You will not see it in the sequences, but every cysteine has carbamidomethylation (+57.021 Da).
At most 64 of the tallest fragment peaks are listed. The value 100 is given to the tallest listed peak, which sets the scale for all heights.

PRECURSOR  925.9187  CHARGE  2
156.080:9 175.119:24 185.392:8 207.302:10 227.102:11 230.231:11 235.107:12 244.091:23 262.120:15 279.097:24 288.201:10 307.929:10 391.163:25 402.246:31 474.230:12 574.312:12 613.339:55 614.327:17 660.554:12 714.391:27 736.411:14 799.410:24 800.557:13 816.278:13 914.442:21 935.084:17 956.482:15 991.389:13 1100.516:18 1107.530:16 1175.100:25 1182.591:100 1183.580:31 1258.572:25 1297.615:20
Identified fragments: y1 = 175.119 | int. PE = 227.102 | int. QD = 244.091 | b2 = 279.097 | y2 = 288.201 | int. DFQ = 391.163 | y3 = 402.246 | y5 = 613.339 | y6 = 714.391 | y8 = 956.482 | b8-H2O = 991.389 | y10 = 1182.591 | y11 = 1297.615
Peptide call: YDFQDPENQTPNNLR (prob. 99%)
PTMs: none | Formula: C79H115N23O29 | Intensity explained: 52% | Bond coverage: 9 of 14 | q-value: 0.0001 | Protein: Catechol 1,2-dioxygenase (MMYC01_200078, A0A150ASM8) | Protein positions: 173-187 | Species: Madurella mycetomatis | Observed mass: 1849.823 Da

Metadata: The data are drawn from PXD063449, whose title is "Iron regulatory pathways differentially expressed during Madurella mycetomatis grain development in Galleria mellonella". In terms of species, the sample is from Madurella mycetomatis. Sample details: strain: MM55; material: mycelia; treatment: iron limitation; time: 7 days; medium: iron-deplete yeast nitrogen base with glucose and glutamine, pH 6.5; extract: SDS lysate, FASP tryptic digest. Enzyme: trypsin. Acquired on Q Exactive with HCD.